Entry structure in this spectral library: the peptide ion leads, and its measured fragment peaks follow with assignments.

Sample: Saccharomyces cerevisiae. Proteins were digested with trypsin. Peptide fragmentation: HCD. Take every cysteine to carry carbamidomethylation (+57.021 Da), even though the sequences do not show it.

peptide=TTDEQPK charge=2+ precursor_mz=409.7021
72.081; 5
74.060; 12 a_1
84.045; 10 immonium E-H2O
84.081; 65 immonium K-NH3
86.097; 8
101.072; 5 immonium Q
101.108; 7 immonium K
102.056; 3 immonium E
110.072; 6
120.082; 27
129.067; 3
129.103; 75 y_1-H2O
130.087; 53 y_1-NH3
133.044; 3
136.077; 4
147.114; 100 y_1
155.083; 6
157.099; 4
159.078; 2
173.503; 4
173.513; 4
175.109; 6 a_2
175.121; 11
177.104; 3
179.092; 4
186.126; 14
204.136; 41
205.099; 7
206.103; 8
217.099; 6
218.152; 3
226.121; 8
226.157; 4 y_2-H2O
235.110; 12
235.146; 3
244.132; 8
244.168; 14 y_2
245.115; 5
246.184; 3
248.163; 4
253.155; 5
261.158; 39
262.142; 46
262.161; 43
263.105; 7
263.124; 6
303.181; 5
333.217; 4
349.225; 56
350.209; 6
374.194; 6
391.169; 4
391.222; 3
391.247; 42
392.201; 3
392.230; 3
400.721; 6
501.273; 3 y_4
515.263; 3
548.310; 6
555.258; 3
616.300; 6 y_5
619.343; 6
690.373; 4
How sure: good, 95%

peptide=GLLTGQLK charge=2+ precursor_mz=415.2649
74.061; 3 immonium T
84.045; 4 immonium Q-NH3
84.081; 13 immonium K-NH3
86.097; 100 immonium L/I
86.100; 2
86.102; 2
87.056; 2
89.060; 3
101.072; 9 immonium Q
102.056; 2
110.072; 4
115.088; 3
120.082; 11
129.103; 14 y_1-H2O
130.087; 6 y_1-NH3
133.087; 2
136.077; 6
143.119; 61 a_2
147.114; 10 y_1
147.452; 2
147.463; 2
154.099; 4
158.094; 2 int GQ-CO
171.114; 13 b_2
173.130; 4
173.504; 4
173.513; 2
175.121; 8
182.094; 3
185.167; 2
186.089; 5 int GQ
187.146; 10 int LT-CO
197.131; 2 int LT-H2O
199.183; 3
201.126; 3
215.141; 8 int LT
228.137; 2
232.143; 2
242.153; 2 int QL
242.189; 2 y_2-H2O
244.168; 2
260.200; 11 y_2
287.138; 12 int TGQ
289.190; 2
299.175; 2 int GQL
318.181; 2
351.154; 2
371.233; 3 y_3-NH3
372.229; 2
382.213; 2
388.260; 2 y_3
400.223; 9 int LTGQ
406.189; 2
445.282; 15 y_4
488.325; 2
517.294; 4
530.336; 2
546.330; 35 y_5
556.314; 4
641.405; 4 y_6-H2O
644.416; 2
648.391; 2
659.415; 20 y_6
731.447; 4
How sure: firm, 99%

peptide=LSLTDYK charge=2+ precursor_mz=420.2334
74.061; 6 immonium T
84.045; 4
84.081; 17 immonium K-NH3
86.097; 58 immonium L/I
104.054; 5
110.072; 5
119.050; 4
120.082; 7
127.051; 4
129.103; 70 y_1-H2O
130.087; 6 y_1-NH3
132.103; 3
136.077; 100 immonium Y
147.114; 12 y_1
155.047; 5
157.135; 2
158.094; 2
159.093; 3
172.073; 22
173.130; 8 a_2
173.505; 3
175.121; 10
183.115; 8 b_2-H2O
185.167; 3
192.104; 31
199.183; 3
201.126; 15 b_2
202.089; 4
226.121; 7
227.178; 2
232.143; 4
237.126; 24
239.117; 2
242.189; 12
243.173; 2
247.110; 2
260.200; 23
265.121; 6
271.143; 7
271.179; 9
282.184; 2
286.106; 4
294.185; 3
304.117; 15
310.180; 5 y_2
316.154; 3
328.202; 3
339.207; 6
345.229; 7
352.202; 3
373.285; 9
389.208; 2
417.203; 4 int SLTD
444.298; 3
458.314; 27
526.256; 2 y_4
541.352; 22
571.399; 22
575.346; 9
640.421; 4
670.468; 5
676.394; 8
726.373; 4 y_6
741.469; 3
How sure: firm, 98%

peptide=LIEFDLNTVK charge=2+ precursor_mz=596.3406
86.097; 77 immonium L/I
101.072; 30
104.054; 5
115.088; 34
120.082; 39 immonium F
129.103; 15 y_1-H2O
130.066; 9
136.077; 8
143.083; 26
147.114; 10 y_1
157.135; 7
159.093; 32
173.505; 9
175.121; 17
199.183; 100 a_2
200.105; 12
207.115; 8
215.141; 5
219.115; 6
227.069; 8
227.178; 27 b_2
235.110; 8
243.136; 7
244.095; 14
244.111; 8
271.143; 6
306.148; 8
312.181; 7
315.134; 5
315.167; 8 int NTV
332.128; 12
347.233; 8 y_3
350.139; 9
393.212; 6
399.215; 37
415.166; 6
421.177; 9
433.177; 8
461.172; 11
461.277; 10 y_4
477.740; 7
486.253; 7
498.284; 32
514.764; 15
531.227; 5
532.210; 10
549.237; 5
550.283; 15
574.363; 12 y_5
585.802; 13
629.326; 66
689.393; 15 y_6
702.317; 5
728.395; 17
760.367; 7
785.417; 76
815.887; 6
836.459; 21 y_7
947.492; 7 y_8-H2O
965.503; 49 y_8
971.497; 18
1028.519; 40
1099.557; 23
1170.594; 9
How sure: firm, 99%

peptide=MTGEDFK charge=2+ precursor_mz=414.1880
74.061; 27 immonium T
84.045; 28 immonium E-H2O
84.082; 83 immonium K-NH3
86.097; 96
87.056; 13
101.072; 10
101.108; 6 immonium K
102.056; 14 immonium E
104.054; 65 immonium M
110.072; 25
112.077; 7
112.088; 11
113.072; 6
116.072; 5
119.050; 6
120.082; 58 immonium F
129.067; 8
129.104; 100 y_1-H2O
130.067; 12
130.088; 31 y_1-NH3
131.083; 6
136.077; 87
143.120; 11
147.078; 9
147.115; 57 y_1
156.079; 9
158.094; 9
159.078; 12
160.081; 48
171.115; 7
173.131; 9
173.507; 33
175.121; 33
187.074; 6
187.110; 9
187.147; 14
191.121; 14
197.131; 7
199.183; 5
201.126; 6
205.103; 22 a_2
215.142; 5
218.153; 6
233.098; 8 b_2
240.137; 5
244.169; 16
259.112; 8
260.200; 5
294.185; 42 y_2
297.123; 6
302.102; 14 int GED
344.177; 8
361.204; 5
403.152; 10 int TGED
409.214; 12 y_3
437.257; 14
510.758; 8
549.285; 7
551.346; 6
587.297; 9
595.280; 27 y_5
652.394; 8
663.366; 10
696.330; 25 y_6
How sure: firm, 98%